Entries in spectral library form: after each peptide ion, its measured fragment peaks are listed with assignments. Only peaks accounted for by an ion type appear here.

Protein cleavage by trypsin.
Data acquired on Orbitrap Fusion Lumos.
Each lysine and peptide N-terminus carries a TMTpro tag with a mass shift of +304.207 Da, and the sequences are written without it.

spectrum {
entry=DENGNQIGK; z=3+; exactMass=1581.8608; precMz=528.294
m/z int Ion
305.22 16 whole tag
420.24 27 b_1
451.32 26 y_1
508.34 100 y_2
549.28 18 b_2
621.42 20 y_3
663.33 15 b_3
702.34 7 b_4-18
720.35 16 b_4
834.39 14 b_5
962.45 9 b_6
}
Conf.: 99%